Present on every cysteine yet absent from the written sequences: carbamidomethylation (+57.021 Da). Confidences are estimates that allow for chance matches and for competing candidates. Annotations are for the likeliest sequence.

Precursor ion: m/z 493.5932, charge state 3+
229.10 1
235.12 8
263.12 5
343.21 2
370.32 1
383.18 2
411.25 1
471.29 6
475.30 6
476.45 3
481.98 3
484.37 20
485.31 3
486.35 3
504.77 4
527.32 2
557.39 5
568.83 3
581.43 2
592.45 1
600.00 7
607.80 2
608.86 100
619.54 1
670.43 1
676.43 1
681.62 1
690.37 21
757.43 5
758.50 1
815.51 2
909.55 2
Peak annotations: y4+ at 471.29; y9++ at 527.32; y10++ +Y at 608.86; y11++ +Y at 690.37; b2+ +VY at 263.12; b8++ at 504.77; b9++ +Q at 568.83; y10-H2O++ at 600.00; a2+ at 235.12
Best hit: VYYR(+10)PGYVQTGR(+10)
Estimated confidence: near certain
Alternatives: none found
Mods: a heavy SILAC label on R4 and a heavy SILAC label on R12; Formula: C55[13C]12H99N11[15N]8O18; Calculated mass: 1477.7581 Da; Error: -0.2 ppm; Cleavages seen: 5 of 11; Species: Staphylococcus aureus; Precursor neutral mass: 1477.758 Da; Order not fixed by the main ion series: R4-V8, T10-R12

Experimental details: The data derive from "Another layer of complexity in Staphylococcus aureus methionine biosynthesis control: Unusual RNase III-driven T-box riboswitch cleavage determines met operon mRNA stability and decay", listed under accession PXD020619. Taxonomy: Staphylococcus aureus subsp. aureus str. Newman. Experimental condition: strain: Newman; material: cells; medium: chemically defined medium without methionine; treatment: methionine addition after methionine deprivation; dose: 10 mM methionine. Digestion: trypsin. Fragment tolerance: 0.5 m/z.